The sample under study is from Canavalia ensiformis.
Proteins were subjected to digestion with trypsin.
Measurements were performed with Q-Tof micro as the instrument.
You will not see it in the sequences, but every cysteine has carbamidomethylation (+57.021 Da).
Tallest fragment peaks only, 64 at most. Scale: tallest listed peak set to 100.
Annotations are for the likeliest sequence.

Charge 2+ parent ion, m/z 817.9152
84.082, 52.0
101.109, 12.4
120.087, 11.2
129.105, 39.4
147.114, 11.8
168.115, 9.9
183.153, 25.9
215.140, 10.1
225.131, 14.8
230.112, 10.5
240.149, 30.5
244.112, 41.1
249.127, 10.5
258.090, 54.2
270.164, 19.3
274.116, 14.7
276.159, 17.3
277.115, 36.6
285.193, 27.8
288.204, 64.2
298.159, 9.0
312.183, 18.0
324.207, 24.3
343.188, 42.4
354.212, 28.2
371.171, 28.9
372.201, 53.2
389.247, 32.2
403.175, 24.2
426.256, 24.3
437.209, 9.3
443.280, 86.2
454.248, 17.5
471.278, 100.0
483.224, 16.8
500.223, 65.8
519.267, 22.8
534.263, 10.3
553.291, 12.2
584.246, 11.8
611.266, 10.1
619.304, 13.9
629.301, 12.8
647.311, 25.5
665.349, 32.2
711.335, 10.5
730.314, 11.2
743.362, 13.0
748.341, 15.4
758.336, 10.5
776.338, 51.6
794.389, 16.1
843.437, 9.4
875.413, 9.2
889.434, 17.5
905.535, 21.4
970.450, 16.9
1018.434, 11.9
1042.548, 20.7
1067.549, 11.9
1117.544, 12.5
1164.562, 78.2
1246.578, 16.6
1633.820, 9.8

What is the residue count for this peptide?
It contains 13 residues.

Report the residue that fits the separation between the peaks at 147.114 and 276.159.
The separation is 129.045, consistent with glutamate (E) at residue mass 129.043.

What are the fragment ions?
84.082 = imm(K-NH3) | 101.109 = a1 | 147.114 = y1 | 168.115 = b2-H2O | 276.159 = y2 | 372.201 = b3 | 389.247 = y3 | 443.280 = a4 | 454.248 = y7 2+ | 471.278 = b4 | 500.223 = internal PCLE | 534.263 = y8 2+ | 665.349 = y5 | 711.335 = b6-NH3 | 794.389 = y6 | 1117.544 = b9 | 1164.562 = y9 | 1246.578 = b10

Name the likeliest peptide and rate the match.
KGWVPCLEFELEK
Reliability: almost certain, 99%

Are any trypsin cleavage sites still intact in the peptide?
1 missed: after K1.

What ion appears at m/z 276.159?
The peak at m/z 276.159 is y2: the last 2 residues (EK), charge 1+.

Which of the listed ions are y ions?
y1, y2, y3, y5, y6, y7, y8 and y9.